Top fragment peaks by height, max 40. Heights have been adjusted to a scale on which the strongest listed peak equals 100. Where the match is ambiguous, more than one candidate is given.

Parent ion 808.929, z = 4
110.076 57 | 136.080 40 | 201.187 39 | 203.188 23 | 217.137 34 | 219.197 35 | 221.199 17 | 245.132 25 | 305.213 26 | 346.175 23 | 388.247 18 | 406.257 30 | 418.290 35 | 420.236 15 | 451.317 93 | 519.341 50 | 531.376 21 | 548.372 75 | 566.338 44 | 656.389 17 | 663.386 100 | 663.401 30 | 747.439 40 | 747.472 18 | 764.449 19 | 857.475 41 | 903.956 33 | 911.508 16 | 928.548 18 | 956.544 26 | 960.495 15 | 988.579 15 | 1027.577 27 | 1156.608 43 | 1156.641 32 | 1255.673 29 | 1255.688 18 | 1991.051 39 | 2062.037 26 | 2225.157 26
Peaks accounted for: {"intact tag": 305.21, "internal PFT": 346.18, "b1": 406.26, "b5-H2O++": 420.24, "y1": 451.32, "b2": 519.34, "y2": 566.34, "y3": 663.40, "y4": 764.45, "b5": 857.48, "b14++": 903.96, "y5": 911.51, "a6": 928.55, "b6": 956.54, "b15++": 960.50, "b7": 1027.58, "b8": 1156.64, "b9": 1255.69, "b16": 1991.05, "b18": 2225.16}
Best match: [iTRAQ8plex]-TLHSNVAEVVEEHGIAAYPFTPDK[iTRAQ8plex]
Assignment confidence: 0.99
Formula: C132[13C]14H226N36[15N]2O44
Monoisotopic mass: 3231.7026 Da
Intensity explained: 47%
Bonds covered: 16 of 23
Observed mass: 3231.687 Da
Residues whose order the peaks leave open: H3-N5, V10-G14, A17-Y18

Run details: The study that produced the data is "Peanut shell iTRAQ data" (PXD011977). Material from Arachis hypogaea was analysed. Sample conditions: run type: fraction series; material: shell; extract: high-pH reversed-phase peptide fraction; itraq channels: mixed treatment conditions. enzyme=trypsin. MS used: TripleTOF 5600.